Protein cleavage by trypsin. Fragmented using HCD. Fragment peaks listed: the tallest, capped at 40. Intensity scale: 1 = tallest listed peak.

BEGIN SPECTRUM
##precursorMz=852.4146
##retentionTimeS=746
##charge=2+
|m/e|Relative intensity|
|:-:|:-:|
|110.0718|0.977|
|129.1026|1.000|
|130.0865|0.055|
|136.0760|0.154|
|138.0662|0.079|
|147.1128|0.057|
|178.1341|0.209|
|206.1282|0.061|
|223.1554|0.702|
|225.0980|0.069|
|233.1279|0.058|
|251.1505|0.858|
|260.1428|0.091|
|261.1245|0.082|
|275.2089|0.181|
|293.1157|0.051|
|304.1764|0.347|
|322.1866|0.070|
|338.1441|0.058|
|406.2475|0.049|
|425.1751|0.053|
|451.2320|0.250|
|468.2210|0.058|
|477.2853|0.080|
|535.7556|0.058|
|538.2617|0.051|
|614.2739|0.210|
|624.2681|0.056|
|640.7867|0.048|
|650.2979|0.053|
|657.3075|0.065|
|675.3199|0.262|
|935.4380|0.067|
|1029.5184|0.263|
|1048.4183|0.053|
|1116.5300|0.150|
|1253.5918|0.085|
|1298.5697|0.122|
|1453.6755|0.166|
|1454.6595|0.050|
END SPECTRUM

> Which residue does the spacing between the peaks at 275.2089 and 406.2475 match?
The two peaks differ by 131.0386; this matches methionine (M), residue mass 131.0405.

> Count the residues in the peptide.
Residues: 14.

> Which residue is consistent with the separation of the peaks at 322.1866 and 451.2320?
Subtraction gives 129.0454, which matches the residue mass of glutamate (E) (129.0426).

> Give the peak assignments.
{"y1 +K": 147.11, "y2 +K": 275.21, "y3 +M": 406.25, "y4 +A": 477.29, "y8": 1029.52, "y9 +S": 1116.53, "y10 +H": 1253.59, "y12 +AE": 1453.68, "b2 +HL": 251.15, "b3 +A": 322.19, "b4 +E": 451.23, "b6 +HS": 675.32, "b8 +PY": 935.44, "b8²⁺": 468.22, "b10²⁺ +YE": 614.27, "b11 +A": 1298.57, "y1-H2O": 129.10, "y1-NH3": 130.09, "b3-H2O": 304.18, "b6-H2O": 657.31, "b11-H2O²⁺": 640.79, "a2": 223.16, "int(HS)": 225.10, "int(PY-CO)": 233.13, "int(MK)": 260.14, "int(PY)": 261.12, "int(AEH)": 338.14, "int(AEHS)": 425.18, "int(PYYEA)": 624.27, "imm H": 110.07, "imm Y": 136.08}

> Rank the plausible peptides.
HLAEHSPYYEAMKK (prob. 0.99)

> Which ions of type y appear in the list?
y1, y2, y3, y4, y8, y9, y10 and y12.

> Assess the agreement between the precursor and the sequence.
The calculated m/z comes out at 852.4141, for an error of +0.5 ppm.

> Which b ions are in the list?
b2, b3, b4, b6, b8, b10 and b11.